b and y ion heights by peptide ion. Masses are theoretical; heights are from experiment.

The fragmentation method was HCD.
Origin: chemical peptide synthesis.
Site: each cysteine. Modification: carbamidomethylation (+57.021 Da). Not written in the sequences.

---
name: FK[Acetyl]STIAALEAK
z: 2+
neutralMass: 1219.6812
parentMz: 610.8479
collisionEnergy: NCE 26
mass: [147.113,218.150,318.181,347.193,405.213,460.277,506.261,531.314,537.314,602.351,619.345,690.382,715.435,761.419,816.483,903.515,1003.546,1073.620]
intensity: [2,6,49,3,9,4,1,5,11,18,1,1,8,2,17,100,1,3]
assignment: ["y1","y2","b2","y3","b3","y4","b4","y5","y10++","y6","b5","b6","y7","b7","y8","y9","b9","y10"]

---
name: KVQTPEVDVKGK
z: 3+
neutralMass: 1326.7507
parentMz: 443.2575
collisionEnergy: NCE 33
mass: [147.113,204.134,216.152,228.171,229.142,273.666,323.200,332.229,356.229,431.298,436.248,457.277,486.772,546.325,554.330,600.335,645.393,683.372,774.436,782.441,871.488,897.468,972.536]
intensity: [15,40,20,20,3,7,8,62,18,50,23,82,3,100,7,3,57,55,20,3,23,8,5]
assignment: ["y1","y2","y4++","b2","b4++","y5++","y6++","y3","b3","y4","y8++","b4","y9++","y5","b5","y11++","y6","b6","y7","b7","y8","b8","y9"]

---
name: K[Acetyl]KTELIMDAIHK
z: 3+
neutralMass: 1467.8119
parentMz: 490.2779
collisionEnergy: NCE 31
mass: [147.113,234.650,265.153,284.172,292.164,299.208,357.684,397.256,400.255,414.226,468.293,529.298,583.320,642.382,714.360,755.466,827.444,940.528,1001.534,1072.571]
intensity: [6,2,1,37,2,5,14,7,4,3,19,38,55,100,89,34,13,1,2,2]
assignment: ["y1","y4++","b4++","y2","y5++","b2","y6++","y3","b3","y7++","y4","b4","y5","b5","y6","b6","y7","y8","b8","b9"]

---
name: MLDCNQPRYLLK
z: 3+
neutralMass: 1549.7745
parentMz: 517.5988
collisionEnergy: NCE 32
mass: [147.113,245.132,260.197,360.159,373.281,395.253,459.282,508.226,516.303,536.344,589.758,596.319,653.832,710.374,789.498,917.557,1031.600,1191.630]
intensity: [30,12,17,2,2,3,1,1,6,2,1,36,100,59,27,5,7,1]
assignment: ["y1","b2","y2","b3","y3","y6++","y7++","b8++","y8++","y4","b9++","y9++","y10++","y11++","y6","y7","y8","y9"]

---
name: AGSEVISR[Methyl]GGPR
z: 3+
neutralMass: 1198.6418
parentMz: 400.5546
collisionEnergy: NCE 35
mass: [129.066,175.119,216.098,272.172,322.185,329.193,378.727,386.215,428.262,492.783,536.299,564.810]
intensity: [29,23,4,3,27,3,64,27,100,34,46,66]
assignment: ["b2","y1","b3","y2","y6++","y3","y7++","y4","y8++","y9++","y10++","y11++"]